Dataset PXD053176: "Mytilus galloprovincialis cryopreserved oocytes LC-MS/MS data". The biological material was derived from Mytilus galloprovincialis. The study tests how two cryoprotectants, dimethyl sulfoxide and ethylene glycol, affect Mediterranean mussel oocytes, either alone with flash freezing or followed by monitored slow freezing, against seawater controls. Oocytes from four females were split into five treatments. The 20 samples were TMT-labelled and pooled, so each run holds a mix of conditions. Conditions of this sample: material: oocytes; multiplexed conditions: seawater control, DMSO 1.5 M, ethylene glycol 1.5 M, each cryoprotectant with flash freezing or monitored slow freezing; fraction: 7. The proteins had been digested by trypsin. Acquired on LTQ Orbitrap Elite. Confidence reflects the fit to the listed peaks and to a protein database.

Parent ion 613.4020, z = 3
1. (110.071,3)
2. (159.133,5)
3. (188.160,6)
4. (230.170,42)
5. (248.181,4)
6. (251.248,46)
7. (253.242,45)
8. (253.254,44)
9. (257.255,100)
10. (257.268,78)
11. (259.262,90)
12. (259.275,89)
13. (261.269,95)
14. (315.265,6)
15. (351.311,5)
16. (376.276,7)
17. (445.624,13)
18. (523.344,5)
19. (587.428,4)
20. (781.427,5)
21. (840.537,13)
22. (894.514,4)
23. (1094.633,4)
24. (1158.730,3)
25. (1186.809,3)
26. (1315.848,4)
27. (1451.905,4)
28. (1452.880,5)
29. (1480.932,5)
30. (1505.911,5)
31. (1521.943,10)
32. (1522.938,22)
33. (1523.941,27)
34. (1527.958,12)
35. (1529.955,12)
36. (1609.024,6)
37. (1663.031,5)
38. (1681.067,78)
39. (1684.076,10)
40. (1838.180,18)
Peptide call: (tmt)-K(tmt)K(tmt)LEEFK(tmt) (fairly confident, 90%)
Modified residues: a TMT 6/10/11-plex tag on the N-terminus, a TMT 6/10/11-plex tag on K1, a TMT 6/10/11-plex tag on K2 and a TMT 6/10/11-plex tag on K7; Molecular formula: C75[13C]16H152N14[15N]4O20; Monoisotopic mass: 1837.1848 Da; Share of listed intensity explained: 8%; Protein: VWFD domain-containing protein (MGAL_10B075027, A0A8B6DL53); Location: 743-749; Taxon: Mytilus galloprovincialis; Measured neutral mass: 1837.184 Da
Marked peaks: tag ion (230.170); y1 (376.276); y2 (523.344); y4 (781.427); y5 (894.514); b5 (1315.848); b1 (587.428); b4 (1186.809)